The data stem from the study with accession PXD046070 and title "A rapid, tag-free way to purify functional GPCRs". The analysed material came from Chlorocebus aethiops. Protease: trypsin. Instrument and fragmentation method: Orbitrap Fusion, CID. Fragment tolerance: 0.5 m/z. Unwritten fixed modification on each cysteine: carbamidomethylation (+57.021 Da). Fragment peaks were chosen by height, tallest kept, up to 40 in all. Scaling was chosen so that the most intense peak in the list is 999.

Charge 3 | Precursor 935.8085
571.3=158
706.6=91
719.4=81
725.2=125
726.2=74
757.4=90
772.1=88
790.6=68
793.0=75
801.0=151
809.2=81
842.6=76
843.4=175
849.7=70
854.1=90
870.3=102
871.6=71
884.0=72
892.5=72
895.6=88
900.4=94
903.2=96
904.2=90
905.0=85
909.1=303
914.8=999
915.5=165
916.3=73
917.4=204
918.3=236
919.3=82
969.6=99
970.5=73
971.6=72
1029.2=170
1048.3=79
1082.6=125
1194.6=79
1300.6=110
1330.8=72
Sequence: GTGREQQIVIQSSGGLSKDDIENM[+15.9949]VK
Reliability: fairly high
Formula: C115H197N35O44S
Intensity explained: 14%
Bond coverage: 6 of 25
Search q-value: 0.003
Residues the ladder does not order: G1-Q7, Q11-L16, S17-D20, I21-K26
Assignments: 1194.6 [y10]; 757.4 [b7]; 870.3 [b8]; 969.6 [b9]; 1082.6 [b10]; 1029.2 [b20^2+]; 970.5 [b9 13C]